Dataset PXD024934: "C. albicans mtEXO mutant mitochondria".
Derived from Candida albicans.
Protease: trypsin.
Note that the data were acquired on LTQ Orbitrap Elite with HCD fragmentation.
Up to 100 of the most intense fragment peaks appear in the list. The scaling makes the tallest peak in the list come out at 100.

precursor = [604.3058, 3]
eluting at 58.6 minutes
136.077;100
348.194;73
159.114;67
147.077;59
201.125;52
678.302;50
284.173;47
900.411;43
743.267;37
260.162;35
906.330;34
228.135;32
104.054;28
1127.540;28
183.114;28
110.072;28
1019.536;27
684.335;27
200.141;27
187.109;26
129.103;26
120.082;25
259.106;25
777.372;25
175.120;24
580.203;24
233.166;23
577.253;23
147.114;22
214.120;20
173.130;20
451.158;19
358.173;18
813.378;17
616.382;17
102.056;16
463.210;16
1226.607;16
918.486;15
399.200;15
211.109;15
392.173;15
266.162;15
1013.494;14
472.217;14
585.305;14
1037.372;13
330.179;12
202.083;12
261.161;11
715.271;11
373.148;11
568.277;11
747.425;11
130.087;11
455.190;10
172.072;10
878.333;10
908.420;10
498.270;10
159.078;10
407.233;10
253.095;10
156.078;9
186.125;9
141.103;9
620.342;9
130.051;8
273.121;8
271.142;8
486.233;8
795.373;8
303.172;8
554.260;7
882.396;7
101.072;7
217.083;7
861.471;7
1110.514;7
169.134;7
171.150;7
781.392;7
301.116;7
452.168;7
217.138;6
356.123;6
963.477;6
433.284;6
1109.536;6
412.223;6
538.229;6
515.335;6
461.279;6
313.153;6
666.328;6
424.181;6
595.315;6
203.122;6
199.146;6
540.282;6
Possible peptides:
1) INSGNVVNLSEGEVDHK (confidence 0.99)
PTMs: none; Calculated mass: 1809.8857 Da; Mass error: +5.4 ppm; Explained intensity: 31%; Backbone bonds with an ion: 12 of 16; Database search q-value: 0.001; From protein: Uncharacterized protein (CAALFM_C600930CA, Q59WV8); Residues: 172-188; Protein's organism: Candida albicans; Observed mass: 1809.896 Da; Residues the ladder does not order: I1-N2, S3-N5, G12-E13
What each peak is:
284.17 y2+
900.41 y8+
228.14 b2+
1127.54 y10+
110.07 immonium H
684.34 y6+
200.14 a2+
129.10 y1-H2O+
259.11 int NSG
147.11 y1+
358.17 int SGNV
813.38 y7+
102.06 immonium E
1226.61 y11+
399.20 y3+
211.11 b2-NH3+
266.16 y2-H2O+
1013.49 y9+
585.31 b6+
373.15 int NSGN
568.28 b6-NH3+
130.09 y1-NH3+
498.27 y4+
271.14 int GNV
486.23 b5+
795.37 y7-H2O+
882.40 y8-H2O+
1110.51 y10-NH3+
781.39 b8-NH3+
1109.54 y10-H2O+
666.33 y6-H2O+